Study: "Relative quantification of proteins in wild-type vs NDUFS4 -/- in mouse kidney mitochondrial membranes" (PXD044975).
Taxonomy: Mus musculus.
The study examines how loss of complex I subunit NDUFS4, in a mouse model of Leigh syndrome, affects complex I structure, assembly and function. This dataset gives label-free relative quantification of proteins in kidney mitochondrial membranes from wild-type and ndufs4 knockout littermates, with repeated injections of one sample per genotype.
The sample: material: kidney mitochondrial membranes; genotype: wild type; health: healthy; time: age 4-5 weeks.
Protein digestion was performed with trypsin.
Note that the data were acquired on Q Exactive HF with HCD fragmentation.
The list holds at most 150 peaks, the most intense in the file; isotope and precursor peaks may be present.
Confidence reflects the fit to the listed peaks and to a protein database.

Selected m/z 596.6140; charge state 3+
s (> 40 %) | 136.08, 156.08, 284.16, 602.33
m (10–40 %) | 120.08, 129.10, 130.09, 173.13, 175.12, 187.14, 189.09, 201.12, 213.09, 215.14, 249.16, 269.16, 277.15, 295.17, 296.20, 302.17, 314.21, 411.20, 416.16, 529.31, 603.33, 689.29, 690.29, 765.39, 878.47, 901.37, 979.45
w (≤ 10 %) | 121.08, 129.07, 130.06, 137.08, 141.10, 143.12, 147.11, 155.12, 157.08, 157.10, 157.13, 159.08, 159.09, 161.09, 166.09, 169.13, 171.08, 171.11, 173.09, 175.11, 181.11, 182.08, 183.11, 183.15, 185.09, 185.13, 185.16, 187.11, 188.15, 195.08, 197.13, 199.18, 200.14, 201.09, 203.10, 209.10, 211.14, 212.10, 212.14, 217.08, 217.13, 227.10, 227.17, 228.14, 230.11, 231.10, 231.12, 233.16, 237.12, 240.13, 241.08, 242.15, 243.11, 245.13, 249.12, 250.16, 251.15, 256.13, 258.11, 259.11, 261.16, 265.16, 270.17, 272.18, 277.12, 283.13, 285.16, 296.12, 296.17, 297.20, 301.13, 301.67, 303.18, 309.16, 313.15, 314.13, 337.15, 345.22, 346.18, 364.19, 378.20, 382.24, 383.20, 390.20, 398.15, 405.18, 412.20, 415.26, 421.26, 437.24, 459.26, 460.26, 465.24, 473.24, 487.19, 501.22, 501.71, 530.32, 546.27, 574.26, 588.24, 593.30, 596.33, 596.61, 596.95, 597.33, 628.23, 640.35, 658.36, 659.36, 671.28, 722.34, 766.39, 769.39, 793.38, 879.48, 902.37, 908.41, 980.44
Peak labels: 120.08 immonium F; 121.08 immonium F+i; 136.08 immonium Y; 137.08 immonium Y+i; 156.08 y1; 157.08 y1+i; 175.11 a2; 185.09 b2-H2O; 203.10 b2; 251.15 y2-H2O; 256.13 b3-H2O; 265.16 y4²⁺; 269.16 y2; 270.17 y2+i; 296.12 int. PDT-H2O; 314.13 int. PDT; 382.24 y3; 383.20 a4; 390.20 int. EFI; 411.20 b4; 412.20 b4+i; 416.16 int. HYD; 487.19 int. AHYD; 501.71 b9²⁺; 529.31 y4; 530.32 y4+i; 546.27 a5; 574.26 b5; 596.61 precursor³⁺; 596.95 precursor³⁺+i; 640.35 y5-H2O; 658.36 y5; 659.36 y5+i; 671.28 b6-H2O; 689.29 b6; 690.29 b6+i; 769.39 y6-NH3; 901.37 b8; 902.37 b8+i
Assignment: TTAHYDPDTQEFILH
How sure: near certain, 99%
Matched intensity: 35%
Cleavages seen: 11 of 14
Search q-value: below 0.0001
Protein: Peroxisomal acyl-coenzyme A oxidase 3 (Acox3, Q9EPL9)
Observed mass: 1786.820 Da
Specificity: one end was not made by the enzyme
Stretches of unproven order: A3-H4, P7-D8